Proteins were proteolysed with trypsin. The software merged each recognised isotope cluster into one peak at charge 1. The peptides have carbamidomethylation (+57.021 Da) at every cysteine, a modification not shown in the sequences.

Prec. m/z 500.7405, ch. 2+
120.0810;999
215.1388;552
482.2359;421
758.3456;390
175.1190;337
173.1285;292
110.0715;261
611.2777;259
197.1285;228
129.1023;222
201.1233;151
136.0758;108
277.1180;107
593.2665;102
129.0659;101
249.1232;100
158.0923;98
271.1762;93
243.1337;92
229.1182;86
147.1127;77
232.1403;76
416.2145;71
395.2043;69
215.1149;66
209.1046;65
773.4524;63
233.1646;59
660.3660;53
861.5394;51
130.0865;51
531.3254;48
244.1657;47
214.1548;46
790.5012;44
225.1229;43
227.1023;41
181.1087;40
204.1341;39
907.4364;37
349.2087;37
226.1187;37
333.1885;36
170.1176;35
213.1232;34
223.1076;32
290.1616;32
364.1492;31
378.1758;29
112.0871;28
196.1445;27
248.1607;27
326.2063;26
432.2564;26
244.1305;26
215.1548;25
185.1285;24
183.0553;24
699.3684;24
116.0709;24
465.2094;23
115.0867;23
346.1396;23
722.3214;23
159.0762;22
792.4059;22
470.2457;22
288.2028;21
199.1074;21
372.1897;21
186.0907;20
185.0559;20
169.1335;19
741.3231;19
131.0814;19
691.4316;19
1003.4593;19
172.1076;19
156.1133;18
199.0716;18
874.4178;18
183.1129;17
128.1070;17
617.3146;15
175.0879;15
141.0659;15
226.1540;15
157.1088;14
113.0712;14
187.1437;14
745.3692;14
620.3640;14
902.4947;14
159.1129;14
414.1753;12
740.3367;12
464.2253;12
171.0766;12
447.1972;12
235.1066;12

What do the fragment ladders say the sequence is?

The precursor ion (m/z 500.7405, charge 2+) has a neutral mass of 999.466 Da.

Start at 19.018 (water plus a proton) and follow the y series from the C-terminus:
y1 175.1190: +156.1012 = R
y2 232.1403: +57.0213 = G
y3 395.2043: +163.0640 = Y
y4 482.2359: +87.0316 = S
y5 611.2777: +129.0418 = E
y6 758.3456: +147.0679 = F
Taking the last y ion from MH+ leaves 242.13 = a gap that may be E + L/I, or K + N (this step gives no order)

These singly charged ions give only part of the sequence: [242.13 Da]FESYGR.

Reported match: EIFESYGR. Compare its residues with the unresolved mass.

The gap of 242.13 is EI, calculated 242.127.
The peptide's calculated mass is 999.466 Da.

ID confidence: very high
Fragment matches:
112.0871	immonium R-17
120.0810	immonium F
136.0758	immonium Y
157.1088	y1-18
158.0923	y1-17
175.1190	y1
215.1149	y2-17
215.1388	a2
225.1229	b2-18
232.1403	y2
243.1337	b2
249.1232	internal-FE-28
277.1180	internal-FE
346.1396	internal-FES-18
364.1492	internal-FES
372.1897	b3-18
378.1758	y3-17
395.2043	y3
464.2253	y4-18
465.2094	y4-17
482.2359	y4
593.2665	y5-18
611.2777	y5
740.3367	y6-18
741.3231	y6-17
758.3456	y6